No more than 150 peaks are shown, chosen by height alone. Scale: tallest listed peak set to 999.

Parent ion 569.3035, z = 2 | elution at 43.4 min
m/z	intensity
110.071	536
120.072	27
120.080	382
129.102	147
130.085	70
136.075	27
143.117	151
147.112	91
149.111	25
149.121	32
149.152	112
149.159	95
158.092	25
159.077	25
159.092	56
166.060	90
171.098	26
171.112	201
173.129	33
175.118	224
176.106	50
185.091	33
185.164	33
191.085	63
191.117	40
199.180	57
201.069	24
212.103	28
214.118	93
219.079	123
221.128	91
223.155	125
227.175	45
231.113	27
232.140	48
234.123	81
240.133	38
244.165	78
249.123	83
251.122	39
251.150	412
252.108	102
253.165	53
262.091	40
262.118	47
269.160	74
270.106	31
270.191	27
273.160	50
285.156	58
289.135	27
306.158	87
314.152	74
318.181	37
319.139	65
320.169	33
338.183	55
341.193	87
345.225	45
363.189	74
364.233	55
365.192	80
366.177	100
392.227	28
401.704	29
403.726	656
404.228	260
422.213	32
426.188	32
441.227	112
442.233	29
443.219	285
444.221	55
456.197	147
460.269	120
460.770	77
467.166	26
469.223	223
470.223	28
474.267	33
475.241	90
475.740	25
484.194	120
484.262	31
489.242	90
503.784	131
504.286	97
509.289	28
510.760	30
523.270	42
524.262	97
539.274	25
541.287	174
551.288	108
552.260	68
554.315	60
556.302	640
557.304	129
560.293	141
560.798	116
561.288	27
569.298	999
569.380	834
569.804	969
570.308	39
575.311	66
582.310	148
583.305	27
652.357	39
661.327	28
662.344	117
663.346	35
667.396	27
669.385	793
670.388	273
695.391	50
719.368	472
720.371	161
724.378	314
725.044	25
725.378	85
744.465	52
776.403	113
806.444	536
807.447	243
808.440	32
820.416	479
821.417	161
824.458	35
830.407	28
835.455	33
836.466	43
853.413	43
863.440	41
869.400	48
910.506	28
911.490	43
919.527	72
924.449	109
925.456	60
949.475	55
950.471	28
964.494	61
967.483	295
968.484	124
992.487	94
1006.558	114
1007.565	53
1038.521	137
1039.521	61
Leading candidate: MSIHLIHMR
Est. probability: 0.99
Modifications: none
Intensity explained: 36%
Bonds covered: 8 of 8
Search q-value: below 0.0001
Observed mass: 1136.592 Da
Order taken from the database: none
Identified fragments: {"175.118": "y(1)", "306.158": "y(2)", "443.219": "y(3)", "556.302": "y(4)", "669.385": "y(5)", "806.444": "y(6)", "403.726": "y(6)^2", "919.527": "y(7)", "460.269": "y(7)^2", "1006.558": "y(8)", "503.784": "y(8)^2", "219.079": "b(2)", "469.223": "b(4)", "582.310": "b(5)", "695.391": "b(6)", "158.092": "y(1)-NH3", "289.135": "y(2)-NH3", "426.188": "y(3)-NH3", "539.274": "y(4)-NH3", "652.357": "y(5)-NH3", "201.069": "b(2)-H2O", "314.152": "b(3)-H2O", "191.085": "a(2)", "441.227": "a(4)", "554.315": "a(5)", "667.396": "a(6)", "320.169": "int. SIH-H2O", "338.183": "int. SIH", "364.233": "int. IHL", "110.071": "H immonium", "404.228": "y(6)^2 isotope", "442.233": "a(4) isotope", "444.221": "y(3) isotope", "460.770": "y(7)^2 isotope", "470.223": "b(4) isotope", "504.286": "y(8)^2 isotope", "557.304": "y(4) isotope", "670.388": "y(5) isotope", "807.447": "y(6) isotope", "1007.565": "y(8) isotope"}
Probable co-eluting peptide: VAFTGSTEIGR (2+, m/z 569.30): b(2) 171.112, y(2) 232.140, b(3) 318.181, y(3) 345.225, y(4) 474.267, y(5) 575.311, y(6) 662.344, y(7) 719.368, y(8) 820.416, y(9) 967.483, y(10) 1038.521

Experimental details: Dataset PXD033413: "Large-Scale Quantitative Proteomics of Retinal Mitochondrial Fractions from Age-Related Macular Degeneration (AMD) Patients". Organism: Homo sapiens. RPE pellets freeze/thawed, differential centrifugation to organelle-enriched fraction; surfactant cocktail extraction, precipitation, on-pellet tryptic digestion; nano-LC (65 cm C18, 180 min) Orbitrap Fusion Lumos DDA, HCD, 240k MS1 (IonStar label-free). Experimental condition: material: retinal pigment epithelium, organelle-enriched fraction; clinical group: early AMD (Minnesota Grading System stage 2). The sample was digested using trypsin. For these measurements the instrument was Orbitrap Fusion Lumos.